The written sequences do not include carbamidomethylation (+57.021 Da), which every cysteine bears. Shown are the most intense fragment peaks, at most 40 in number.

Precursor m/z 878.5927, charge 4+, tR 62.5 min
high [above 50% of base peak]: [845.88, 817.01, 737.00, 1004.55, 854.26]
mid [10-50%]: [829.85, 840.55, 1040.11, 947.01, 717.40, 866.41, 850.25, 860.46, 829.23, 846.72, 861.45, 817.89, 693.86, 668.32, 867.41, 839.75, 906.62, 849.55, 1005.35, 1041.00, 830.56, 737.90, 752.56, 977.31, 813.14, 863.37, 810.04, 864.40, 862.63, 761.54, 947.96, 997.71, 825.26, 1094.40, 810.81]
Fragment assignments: 977.31 y9 | 817.01 y14++ | 947.01 y16++ +ME | 1004.55 y17++ +D | 1040.11 y18++ +A | 693.86 y18+++ | 863.37 y8-NH3 | 737.00 y19+++ or y13++ | 854.26 precursor-H3PO4++++
Best candidate: VPTEEEDGS(ph)S(ph)LEADMECPNQRPTESSDVDK
Confidence: 30%
Lower-ranked matches: VPT(ph)EEEDGSS(ph)LEADMECPNQRPTESSDVDK (confidence 15%); VPT(ph)EEEDGS(ph)SLEADMECPNQRPTESSDVDK (confidence 10%)
Same sequence; the site is what is uncertain.
Measured neutral mass: 3510.342 Da

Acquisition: Organism(s): Mus musculus. Sample details: material: hippocampus; time: 9 months of age; extract: TiO2-enriched phosphopeptides. Digestion enzyme: trypsin. The spectra come from LTQ Orbitrap Elite, and fragmentation was by CID. Expect fragment mass errors of up to 0.5 m/z.